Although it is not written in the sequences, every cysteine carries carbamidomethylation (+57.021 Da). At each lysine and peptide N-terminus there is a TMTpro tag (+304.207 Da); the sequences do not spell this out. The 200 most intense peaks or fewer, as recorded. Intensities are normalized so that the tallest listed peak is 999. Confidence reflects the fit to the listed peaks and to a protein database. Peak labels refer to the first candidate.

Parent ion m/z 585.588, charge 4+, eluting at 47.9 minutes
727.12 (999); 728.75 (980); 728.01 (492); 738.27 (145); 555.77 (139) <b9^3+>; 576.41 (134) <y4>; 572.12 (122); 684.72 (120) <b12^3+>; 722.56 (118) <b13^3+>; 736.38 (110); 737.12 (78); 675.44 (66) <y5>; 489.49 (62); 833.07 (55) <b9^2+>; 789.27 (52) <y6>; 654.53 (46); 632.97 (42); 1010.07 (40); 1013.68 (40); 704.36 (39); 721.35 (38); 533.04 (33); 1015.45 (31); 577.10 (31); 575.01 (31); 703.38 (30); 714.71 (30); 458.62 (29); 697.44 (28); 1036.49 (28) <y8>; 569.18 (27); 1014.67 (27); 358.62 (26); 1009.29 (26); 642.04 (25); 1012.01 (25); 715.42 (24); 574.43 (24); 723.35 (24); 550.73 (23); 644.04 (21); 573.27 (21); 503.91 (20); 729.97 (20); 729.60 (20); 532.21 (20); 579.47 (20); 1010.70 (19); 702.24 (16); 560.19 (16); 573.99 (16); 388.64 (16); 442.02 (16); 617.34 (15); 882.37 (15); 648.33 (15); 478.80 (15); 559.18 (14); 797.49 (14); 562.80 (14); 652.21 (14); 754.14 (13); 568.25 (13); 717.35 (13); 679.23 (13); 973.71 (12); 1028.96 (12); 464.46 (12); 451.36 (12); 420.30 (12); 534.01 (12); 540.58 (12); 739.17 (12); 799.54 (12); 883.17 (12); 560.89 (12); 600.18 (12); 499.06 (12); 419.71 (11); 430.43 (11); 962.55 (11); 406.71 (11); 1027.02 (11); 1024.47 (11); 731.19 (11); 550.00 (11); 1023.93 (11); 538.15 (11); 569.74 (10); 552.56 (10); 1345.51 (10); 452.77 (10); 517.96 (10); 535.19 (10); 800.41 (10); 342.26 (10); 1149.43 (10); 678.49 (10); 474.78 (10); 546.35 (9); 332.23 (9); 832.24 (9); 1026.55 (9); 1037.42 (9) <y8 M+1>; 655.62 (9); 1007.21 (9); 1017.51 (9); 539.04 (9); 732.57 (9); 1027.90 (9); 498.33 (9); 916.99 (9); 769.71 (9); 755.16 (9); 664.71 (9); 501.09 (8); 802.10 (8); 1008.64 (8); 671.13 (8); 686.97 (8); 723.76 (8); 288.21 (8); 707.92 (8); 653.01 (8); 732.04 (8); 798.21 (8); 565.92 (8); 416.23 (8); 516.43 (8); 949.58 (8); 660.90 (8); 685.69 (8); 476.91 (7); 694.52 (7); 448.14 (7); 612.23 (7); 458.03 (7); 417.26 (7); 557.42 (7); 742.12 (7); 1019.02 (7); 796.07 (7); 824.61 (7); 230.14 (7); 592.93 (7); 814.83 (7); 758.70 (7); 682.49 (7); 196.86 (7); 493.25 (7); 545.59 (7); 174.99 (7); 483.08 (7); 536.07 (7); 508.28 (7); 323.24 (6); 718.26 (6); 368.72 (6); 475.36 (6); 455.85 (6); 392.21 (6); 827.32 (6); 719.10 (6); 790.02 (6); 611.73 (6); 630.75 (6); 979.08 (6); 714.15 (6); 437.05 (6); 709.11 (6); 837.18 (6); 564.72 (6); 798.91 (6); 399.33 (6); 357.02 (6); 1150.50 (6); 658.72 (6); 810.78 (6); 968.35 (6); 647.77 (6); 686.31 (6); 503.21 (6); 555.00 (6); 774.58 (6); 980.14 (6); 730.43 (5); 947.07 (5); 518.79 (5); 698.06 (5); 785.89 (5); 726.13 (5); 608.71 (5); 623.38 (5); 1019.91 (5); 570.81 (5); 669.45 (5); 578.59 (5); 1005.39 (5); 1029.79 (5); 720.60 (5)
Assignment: TKRPVISCNVCQIR, 90%
Mods: only the fixed ones; Monoisotopic mass: 2338.3223 Da; Matched intensity: 12%; Backbone bonds with an ion: 6 of 13; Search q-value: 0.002; Observed mass: 2338.323 Da; Order not fixed by the main ion series: T1-I6, S7-C8, C11-Q12

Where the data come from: Origin (species): Mus musculus. Recorded for this sample: material: retina; mixed conditions: nine mouse strains at 4, 12 and 18 months, both sexes, plus pooled carrier channel. The peptides result from digestion with trypsin. Acquisition details: instrument Orbitrap Eclipse, fragmentation CID. The fragment scans are low resolution (about ±0.5 m/z).